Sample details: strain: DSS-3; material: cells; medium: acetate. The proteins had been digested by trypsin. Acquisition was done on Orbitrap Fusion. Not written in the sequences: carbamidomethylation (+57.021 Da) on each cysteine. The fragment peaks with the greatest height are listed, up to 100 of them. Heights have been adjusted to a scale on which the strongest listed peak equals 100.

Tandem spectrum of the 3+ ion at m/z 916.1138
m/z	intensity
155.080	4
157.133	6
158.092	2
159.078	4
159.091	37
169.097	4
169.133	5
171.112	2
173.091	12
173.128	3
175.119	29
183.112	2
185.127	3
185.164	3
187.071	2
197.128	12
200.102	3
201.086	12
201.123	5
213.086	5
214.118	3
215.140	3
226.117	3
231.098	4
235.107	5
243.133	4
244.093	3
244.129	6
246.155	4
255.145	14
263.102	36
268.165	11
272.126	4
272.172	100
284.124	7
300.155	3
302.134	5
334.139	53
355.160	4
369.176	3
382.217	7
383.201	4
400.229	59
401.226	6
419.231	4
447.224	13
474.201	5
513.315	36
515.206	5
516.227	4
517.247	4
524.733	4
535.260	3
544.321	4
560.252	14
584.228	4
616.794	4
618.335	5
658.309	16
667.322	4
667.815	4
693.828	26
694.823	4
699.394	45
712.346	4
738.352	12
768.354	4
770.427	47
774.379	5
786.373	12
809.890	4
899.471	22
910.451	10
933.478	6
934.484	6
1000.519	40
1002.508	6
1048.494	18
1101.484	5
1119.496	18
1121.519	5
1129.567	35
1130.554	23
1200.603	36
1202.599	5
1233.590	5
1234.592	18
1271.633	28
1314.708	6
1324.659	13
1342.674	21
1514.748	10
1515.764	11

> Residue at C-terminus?
That is arginine (R).

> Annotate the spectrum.
y1 (175.119), y2 (272.172), y3 (400.229), y4 (513.315), y5 (699.394), y6 (770.427), y7 (899.471), y8 (1000.519), y9 (1129.567), y10 (1200.603), y11 (1271.633), y12 (1342.674), y14 (1514.748), b2 (263.102), b3 (334.139), b4 (447.224), b11 (1119.496), y1-NH3 (158.092), y2-NH3 (255.145), y3-H2O (382.217), y3-NH3 (383.201), y12-H2O (1324.659), b11-H2O (1101.484), a2 (235.107), a4 (419.231), precursor-NH3 3+ (910.451), internal TA-H2O (155.080), internal AL-CO (157.133), internal SA (159.078), internal TA (173.091), internal LS-CO (173.128), internal LS-H2O (183.112), internal AL (185.127), internal DA (187.071), internal LT-H2O (197.128), internal QA (200.102), internal AE (201.086), internal LS (201.123), internal ET-H2O (213.086), internal AAA (214.118), internal LT (215.140), internal QP (226.117), internal ET (231.098), internal TAA (244.129), internal AAE (272.126), internal AET-H2O (284.124), internal DAL (300.155), internal AET (302.134), imm W (159.091), y14 isotope (1515.764)

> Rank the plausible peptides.
FDALSADEQAALTAAAAETEAWLQPR [0.99]

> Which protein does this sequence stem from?
TRAP dicarboxylate transporter, DctP subunit, putative (SPOA0280, Q5LKU9, Ruegeria pomeroyi), residues 242 to 267.

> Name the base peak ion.
The peak at m/z 272.172 is assigned to y2, which represents the last 2 residues (PR), charge 1+.

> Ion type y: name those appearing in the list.
y1, y2, y3, y4, y5, y6, y7, y8, y9, y10, y11, y12 and y14.